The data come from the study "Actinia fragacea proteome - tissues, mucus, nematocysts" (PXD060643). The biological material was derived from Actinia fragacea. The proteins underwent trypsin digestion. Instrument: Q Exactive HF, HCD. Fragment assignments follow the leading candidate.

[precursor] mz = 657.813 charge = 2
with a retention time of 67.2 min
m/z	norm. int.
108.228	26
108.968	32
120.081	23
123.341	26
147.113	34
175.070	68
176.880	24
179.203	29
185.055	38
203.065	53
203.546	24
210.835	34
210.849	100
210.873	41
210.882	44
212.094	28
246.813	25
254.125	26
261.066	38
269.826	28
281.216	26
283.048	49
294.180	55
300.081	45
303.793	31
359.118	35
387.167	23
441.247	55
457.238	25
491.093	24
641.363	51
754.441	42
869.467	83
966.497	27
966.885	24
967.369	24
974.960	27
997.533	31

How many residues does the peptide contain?
11 residues long.

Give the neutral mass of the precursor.
First m/z − 1.00728, then × 2: 1313.611 Da.

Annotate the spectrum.
120.081 [Imm-F]; 147.113 [y1]; 175.070 [a2]; 185.055 [b2-H2O]; 203.065 [b2]; 294.180 [y2]; 300.081 [b3-H2O]; 359.118 [int. DQD]; 441.247 [y3]; 641.363 [y5]; 754.441 [y6]; 869.467 [y7]; 997.533 [y8]

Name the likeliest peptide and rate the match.
DSDQDLSIFFK (very strong)

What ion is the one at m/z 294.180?
m/z: 294.180 | Ion: y2 | Description: the last 2 residues (FK), charge 1+

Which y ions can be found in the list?
y1, y2, y3, y5, y6, y7 and y8.

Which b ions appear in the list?
b2.

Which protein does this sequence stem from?
Uncharacterized protein LOC116301668 (LOC116301668, A0A6P8IJI4, Actinia tenebrosa), residues 54 to 64.